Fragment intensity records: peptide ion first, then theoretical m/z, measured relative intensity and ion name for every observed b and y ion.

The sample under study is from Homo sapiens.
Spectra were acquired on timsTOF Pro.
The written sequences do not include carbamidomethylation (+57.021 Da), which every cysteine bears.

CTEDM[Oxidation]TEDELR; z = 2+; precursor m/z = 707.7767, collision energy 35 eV
#1 m/z=262.086, intensity=38, ion=b2
#2 m/z=288.203, intensity=70, ion=y2
#3 m/z=391.128, intensity=33, ion=b3
#4 m/z=417.246, intensity=54, ion=y3
#5 m/z=506.155, intensity=33, ion=b4
#6 m/z=532.273, intensity=18, ion=y4
#7 m/z=653.191, intensity=67, ion=b5
#8 m/z=661.315, intensity=85, ion=y5
#9 m/z=754.238, intensity=42, ion=b6
#10 m/z=762.363, intensity=100, ion=y6
#11 m/z=909.398, intensity=67, ion=y7
#12 m/z=998.308, intensity=22, ion=b8
#13 m/z=1024.425, intensity=20, ion=y8
#14 m/z=1153.468, intensity=7, ion=y9
#15 m/z=1254.515, intensity=31, ion=y10

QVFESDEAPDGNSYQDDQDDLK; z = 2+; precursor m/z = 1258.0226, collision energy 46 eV
#1 m/z=490.251, intensity=42, ion=y4
#2 m/z=504.245, intensity=27, ion=b4
#3 m/z=618.309, intensity=100, ion=y5
#4 m/z=733.336, intensity=13, ion=y6
#5 m/z=848.363, intensity=30, ion=y7
#6 m/z=906.384, intensity=35, ion=b8
#7 m/z=976.422, intensity=14, ion=y8

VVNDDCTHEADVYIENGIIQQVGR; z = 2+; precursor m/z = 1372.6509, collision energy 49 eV
#1 m/z=459.267, intensity=75, ion=y4
#2 m/z=587.326, intensity=100, ion=y5
#3 m/z=700.410, intensity=100, ion=y6
#4 m/z=870.516, intensity=51, ion=y8
#5 m/z=1226.685, intensity=40, ion=y11
#6 m/z=1389.749, intensity=18, ion=y12

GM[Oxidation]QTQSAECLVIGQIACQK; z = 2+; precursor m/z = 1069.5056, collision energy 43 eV
#1 m/z=333.123, intensity=100, ion=b3
#2 m/z=434.170, intensity=74, ion=b4
#3 m/z=435.202, intensity=15, ion=y3
#4 m/z=506.239, intensity=71, ion=y4
#5 m/z=562.229, intensity=69, ion=b5
#6 m/z=619.323, intensity=55, ion=y5
#7 m/z=649.261, intensity=44, ion=b6
#8 m/z=720.298, intensity=89, ion=b7
#9 m/z=747.382, intensity=36, ion=y6
#10 m/z=804.403, intensity=89, ion=y7
#11 m/z=849.341, intensity=60, ion=b8
#12 m/z=917.487, intensity=55, ion=y8
#13 m/z=1016.556, intensity=51, ion=y9
#14 m/z=1122.455, intensity=12, ion=b10
#15 m/z=1129.640, intensity=66, ion=y10
#16 m/z=1221.524, intensity=73, ion=b11
#17 m/z=1289.670, intensity=66, ion=y11
#18 m/z=1334.608, intensity=44, ion=b12

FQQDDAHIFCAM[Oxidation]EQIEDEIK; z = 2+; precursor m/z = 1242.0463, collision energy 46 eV
#1 m/z=389.239, intensity=11, ion=y3
#2 m/z=404.193, intensity=75, ion=b3
#3 m/z=504.266, intensity=55, ion=y4
#4 m/z=519.220, intensity=82, ion=b4
#5 m/z=633.309, intensity=71, ion=y5
#6 m/z=634.247, intensity=100, ion=b5
#7 m/z=746.393, intensity=26, ion=y6
#8 m/z=842.343, intensity=11, ion=b7
#9 m/z=955.427, intensity=57, ion=b8
#10 m/z=1003.494, intensity=71, ion=y8
#11 m/z=1150.530, intensity=12, ion=y9
#12 m/z=1221.567, intensity=44, ion=y10
#13 m/z=1528.666, intensity=12, ion=y12

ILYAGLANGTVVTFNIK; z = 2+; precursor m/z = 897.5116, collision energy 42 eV
#1 m/z=227.175, intensity=100, ion=b2
#2 m/z=374.240, intensity=57, ion=y3
#3 m/z=390.239, intensity=12, ion=b3
#4 m/z=461.276, intensity=13, ion=b4
#5 m/z=518.297, intensity=92, ion=b5
#6 m/z=521.308, intensity=44, ion=y4
#7 m/z=622.356, intensity=63, ion=y5
#8 m/z=631.381, intensity=30, ion=b6
#9 m/z=702.419, intensity=27, ion=b7
#10 m/z=721.424, intensity=55, ion=y6
#11 m/z=820.493, intensity=26, ion=y7
#12 m/z=921.540, intensity=66, ion=y8
#13 m/z=978.562, intensity=65, ion=y9

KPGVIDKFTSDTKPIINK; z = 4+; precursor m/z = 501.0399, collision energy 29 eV
#1 m/z=226.155, intensity=34, ion=b2
#2 m/z=261.156, intensity=69, ion=y2
#3 m/z=292.692, intensity=30, ion=y5++
#4 m/z=374.240, intensity=42, ion=y3
#5 m/z=382.245, intensity=24, ion=b4
#6 m/z=443.263, intensity=34, ion=b8++
#7 m/z=487.324, intensity=30, ion=y4
#8 m/z=495.329, intensity=47, ion=b5
#9 m/z=508.293, intensity=27, ion=y9++
#10 m/z=537.303, intensity=17, ion=b10++
#11 m/z=584.377, intensity=100, ion=y5
#12 m/z=594.817, intensity=50, ion=b11++
#13 m/z=610.356, intensity=48, ion=b6
#14 m/z=632.351, intensity=52, ion=y11++
#15 m/z=645.340, intensity=63, ion=b12++
#16 m/z=712.472, intensity=13, ion=y6
#17 m/z=738.451, intensity=24, ion=b7
#18 m/z=813.519, intensity=63, ion=y7
#19 m/z=888.499, intensity=17, ion=y16++
#20 m/z=1015.578, intensity=34, ion=y9

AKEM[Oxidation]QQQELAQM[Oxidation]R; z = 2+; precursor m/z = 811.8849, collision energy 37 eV
#1 m/z=322.154, intensity=48, ion=y2
#2 m/z=329.182, intensity=100, ion=b3
#3 m/z=450.213, intensity=77, ion=y3
#4 m/z=476.217, intensity=27, ion=b4
#5 m/z=521.250, intensity=62, ion=y4
#6 m/z=634.334, intensity=32, ion=y5
#7 m/z=763.377, intensity=54, ion=y6
#8 m/z=891.435, intensity=42, ion=y7
#9 m/z=989.436, intensity=29, ion=b8
#10 m/z=1019.494, intensity=26, ion=y8
#11 m/z=1147.552, intensity=11, ion=y9
#12 m/z=1173.557, intensity=23, ion=b10
#13 m/z=1294.588, intensity=14, ion=y10

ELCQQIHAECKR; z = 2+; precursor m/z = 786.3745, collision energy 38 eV
#1 m/z=463.245, intensity=100, ion=y3
#2 m/z=531.223, intensity=25, ion=b4
#3 m/z=592.287, intensity=80, ion=y4
#4 m/z=659.282, intensity=60, ion=b5
#5 m/z=663.324, intensity=37, ion=y5
#6 m/z=772.366, intensity=82, ion=b6
#7 m/z=800.383, intensity=92, ion=y6
#8 m/z=909.425, intensity=26, ion=b7
#9 m/z=913.467, intensity=38, ion=y7
#10 m/z=1169.584, intensity=11, ion=y9

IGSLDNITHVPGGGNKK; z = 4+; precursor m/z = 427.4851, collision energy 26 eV
#1 m/z=329.188, intensity=17, ion=y7++
#2 m/z=446.272, intensity=13, ion=y4
#3 m/z=447.251, intensity=21, ion=y9++
#4 m/z=486.256, intensity=20, ion=b5
#5 m/z=497.775, intensity=21, ion=y10++
#6 m/z=503.294, intensity=18, ion=y5
#7 m/z=554.317, intensity=22, ion=y11++
#8 m/z=560.315, intensity=8, ion=y6
#9 m/z=600.299, intensity=12, ion=b6
#10 m/z=657.368, intensity=100, ion=y7
#11 m/z=659.841, intensity=28, ion=b14++
#12 m/z=668.852, intensity=42, ion=y13++
#13 m/z=725.394, intensity=21, ion=y14++
#14 m/z=756.436, intensity=20, ion=y8
#15 m/z=893.495, intensity=15, ion=y9
#16 m/z=994.543, intensity=9, ion=y10

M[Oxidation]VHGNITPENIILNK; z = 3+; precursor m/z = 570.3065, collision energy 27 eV
#1 m/z=261.156, intensity=28, ion=y2
#2 m/z=334.663, intensity=23, ion=b6++
#3 m/z=374.240, intensity=22, ion=y3
#4 m/z=385.187, intensity=34, ion=b7++
#5 m/z=470.777, intensity=24, ion=y8++
#6 m/z=487.324, intensity=23, ion=y4
#7 m/z=555.234, intensity=100, ion=b5
#8 m/z=555.256, intensity=25, ion=b10++
#9 m/z=600.408, intensity=25, ion=y5
#10 m/z=668.318, intensity=25, ion=b6
#11 m/z=668.340, intensity=25, ion=b12++
#12 m/z=714.451, intensity=10, ion=y6
#13 m/z=769.366, intensity=36, ion=b7
#14 m/z=940.546, intensity=29, ion=y8
#15 m/z=1041.594, intensity=16, ion=y9
#16 m/z=1109.504, intensity=10, ion=b10

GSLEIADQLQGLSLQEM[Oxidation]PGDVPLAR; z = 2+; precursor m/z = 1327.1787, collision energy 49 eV
#1 m/z=387.187, intensity=34, ion=b4
#2 m/z=456.293, intensity=42, ion=y4
#3 m/z=571.309, intensity=53, ion=b6
#4 m/z=670.388, intensity=60, ion=y6
#5 m/z=814.394, intensity=67, ion=b8
#6 m/z=824.462, intensity=14, ion=y8
#7 m/z=1100.541, intensity=32, ion=y10
#8 m/z=1225.642, intensity=74, ion=b12
#9 m/z=1312.674, intensity=100, ion=b13

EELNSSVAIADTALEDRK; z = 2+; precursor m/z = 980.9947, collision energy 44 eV
#1 m/z=259.092, intensity=78, ion=b2
#2 m/z=303.214, intensity=31, ion=y2
#3 m/z=418.241, intensity=61, ion=y3
#4 m/z=486.219, intensity=77, ion=b4
#5 m/z=547.283, intensity=100, ion=y4
#6 m/z=660.284, intensity=53, ion=b6
#7 m/z=660.367, intensity=18, ion=y5
#8 m/z=731.405, intensity=44, ion=y6
#9 m/z=759.352, intensity=18, ion=b7
#10 m/z=830.389, intensity=24, ion=b8
#11 m/z=832.452, intensity=91, ion=y7
#12 m/z=943.473, intensity=24, ion=b9
#13 m/z=947.479, intensity=32, ion=y8
#14 m/z=1014.510, intensity=23, ion=b10
#15 m/z=1018.516, intensity=50, ion=y9
#16 m/z=1131.600, intensity=24, ion=y10
#17 m/z=1202.638, intensity=23, ion=y11
#18 m/z=1301.706, intensity=9, ion=y12
#19 m/z=1475.770, intensity=20, ion=y14